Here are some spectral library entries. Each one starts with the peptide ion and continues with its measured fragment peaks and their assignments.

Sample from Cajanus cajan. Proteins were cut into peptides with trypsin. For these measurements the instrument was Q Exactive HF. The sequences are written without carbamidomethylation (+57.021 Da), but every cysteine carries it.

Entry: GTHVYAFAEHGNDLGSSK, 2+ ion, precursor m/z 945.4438
[209.140, 6] [internal HV-CO] [222.178, 72] [234.099, 29] [234.146, 5] [y2] [237.134, 8] [internal HV]
[252.110, 15] [260.115, 15] [278.125, 14] [b3-H2O] [296.135, 100] [b3] [367.209, 18] [a4]
[378.198, 7] [y4] [395.204, 44] [b4] [491.281, 14] [y5] [558.268, 15] [b5] [629.306, 8] [b6]
[777.374, 22] [y8] [914.432, 17] [y9] [1114.516, 18] [y11] [1115.502, 5] [1261.582, 18] [y12]
[1332.616, 20] [y13] [1495.680, 43] [y14] [1594.748, 6] [y15]
How sure: 0.99

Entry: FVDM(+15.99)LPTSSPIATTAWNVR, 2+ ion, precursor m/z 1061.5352
[175.119, 5] [y1] [182.045, 5] [219.149, 7] [a2] [233.132, 4] [internal M(+15.99)L-CO] [246.043, 1]
[247.144, 3] [b2] [261.126, 2] [internal M(+15.99)L] [263.070, 18] [internal DM(+15.99)] [274.187, 2] [y2] [280.095, 1]
[287.212, 4] [298.139, 2] [302.580, 3] [312.155, 1] [315.206, 4]
[362.138, 6] [internal VDM(+15.99)] [362.170, 16] [b3] [372.122, 1] [376.153, 10] [internal DM(+15.99)L] [388.230, 3] [y3]
[390.133, 6] [408.192, 1] [410.138, 1] [430.233, 4] [445.206, 1] [b4-CH4SO]
[475.221, 1] [internal VDM(+15.99)L] [481.212, 3] [a4] [495.228, 1] [509.207, 12] [b4] [523.221, 4]
[530.297, 4] [558.292, 8] [b5-CH4SO] [574.310, 4] [y4] [577.269, 3] [594.296, 11] [a5]
[622.290, 4] [b5] [645.347, 4] [y5] [746.397, 6] [y6] [777.424, 1] [847.443, 8] [y7]
[907.505, 1] [918.480, 10] [y8] [1029.536, 1] [precursor-CH4SO^2+] [1128.616, 34] [y10] [1215.649, 16] [y11]
[1264.619, 1] [1265.621, 3] [1302.686, 10] [y12] [1393.657, 3] [1394.667, 5]
[1403.729, 7] [y13] [1439.725, 1] [1456.756, 4] [1482.767, 6] [y14-H2O] [1484.745, 1]
[1493.727, 4] [1500.780, 100] [y14] [1564.765, 1] [1613.867, 7] [y15] [1678.811, 1]
How sure: 0.99

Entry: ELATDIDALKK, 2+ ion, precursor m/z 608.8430
[130.086, 9] [y1-NH3] [136.076, 10] [141.066, 5] [145.097, 7] [internal AT-CO] [147.113, 14] [y1]
[155.082, 6] [internal AT-H2O] [158.093, 2] [169.061, 18] [170.118, 5] [171.149, 6]
[173.092, 10] [internal AT] [173.129, 2] [175.119, 20] [183.125, 5] [185.129, 5] [internal LA]
[187.072, 11] [internal DA] [195.113, 7] [197.128, 31] [199.144, 8] [201.124, 7] [internal DI-CO]
[215.139, 100] [a2] [217.082, 6] [internal TD] [217.137, 2] [223.124, 2] [224.254, 13]
[225.123, 13] [b2-H2O] [229.119, 6] [internal DI] [230.113, 8] [235.120, 2] [242.186, 6] [internal LK]
[243.134, 29] [b2] [257.197, 8] [y2-H2O] [258.108, 30] [268.166, 9] [270.108, 6] [internal ATD-H2O]
[275.208, 21] [y2] [288.119, 7] [internal ATD] [288.203, 6] [296.160, 8] [b3-H2O] [300.155, 12] [internal IDA]
[302.554, 5] [314.170, 2] [b3] [329.145, 19] [344.145, 4] [internal DID] [361.199, 2]
[376.660, 2] [379.197, 9] [387.272, 12] [388.293, 8] [y3] [397.208, 6] [b4-H2O]
[400.181, 3] [401.737, 2] [y7^2+] [403.145, 3] [413.239, 2] [internal IDAL] [415.182, 17] [internal DIDA]
[430.690, 2] [443.255, 2] [y8-H2O^2+] [445.194, 6] [internal TDID] [448.218, 2] [452.260, 8] [y8^2+]
[459.329, 26] [y4] [474.186, 2] [478.774, 3] [y9-H2O^2+] [487.779, 7] [y9^2+] [494.226, 8]
[498.221, 8] [512.236, 6] [b5-H2O] [516.231, 14] [521.249, 2] [528.267, 3]
[556.233, 3] [569.257, 6] [570.746, 3] [572.354, 2] [574.356, 24] [y5]
[587.261, 9] [599.837, 2] [precursor-H2O^2+] [611.303, 2] [629.315, 5] [632.373, 2]
[639.415, 3] [643.388, 2] [682.341, 5] [687.440, 32] [y6] [700.350, 2]
[722.337, 2] [729.425, 27] [784.454, 2] [y7-H2O] [802.467, 44] [y7] [813.251, 6]
[816.456, 16] [820.408, 2] [832.433, 5] [885.508, 4] [y8-H2O] [887.495, 17]
[899.474, 2] [903.515, 47] [y8] [956.539, 7] [y9-H2O] [958.534, 9] [974.552, 50] [y9]
How sure: 0.99